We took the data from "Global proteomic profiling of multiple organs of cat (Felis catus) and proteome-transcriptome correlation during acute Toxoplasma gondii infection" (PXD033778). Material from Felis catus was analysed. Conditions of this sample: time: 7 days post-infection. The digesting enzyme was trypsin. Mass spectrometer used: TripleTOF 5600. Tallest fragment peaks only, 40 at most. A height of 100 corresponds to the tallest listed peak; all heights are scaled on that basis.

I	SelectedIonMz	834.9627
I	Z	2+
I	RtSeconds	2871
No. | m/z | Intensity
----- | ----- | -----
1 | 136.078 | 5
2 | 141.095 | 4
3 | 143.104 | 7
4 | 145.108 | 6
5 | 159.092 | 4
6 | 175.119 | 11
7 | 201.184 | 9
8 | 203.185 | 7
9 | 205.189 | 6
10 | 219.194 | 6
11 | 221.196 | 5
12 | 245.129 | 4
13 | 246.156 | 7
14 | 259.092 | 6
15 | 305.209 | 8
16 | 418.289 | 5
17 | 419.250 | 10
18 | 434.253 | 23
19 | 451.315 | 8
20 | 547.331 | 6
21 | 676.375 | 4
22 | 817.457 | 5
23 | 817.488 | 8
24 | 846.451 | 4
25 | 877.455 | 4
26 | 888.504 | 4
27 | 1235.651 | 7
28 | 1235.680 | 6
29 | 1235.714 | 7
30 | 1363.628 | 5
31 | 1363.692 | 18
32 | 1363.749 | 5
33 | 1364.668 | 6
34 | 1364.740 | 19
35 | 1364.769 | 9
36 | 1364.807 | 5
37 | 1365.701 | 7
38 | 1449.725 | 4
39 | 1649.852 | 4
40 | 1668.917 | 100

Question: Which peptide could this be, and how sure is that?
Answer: [iTRAQ8plex]-ELYLSWVVEAR (prob. 0.99)

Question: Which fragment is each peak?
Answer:
* 136.078 = imm Y
* 159.092 = imm W
* 175.119 = y1
* 246.156 = y2
* 434.253 = b1
* 547.331 = b2
* 846.451 = y7
* 1235.680 = y10
* 1668.917 = parent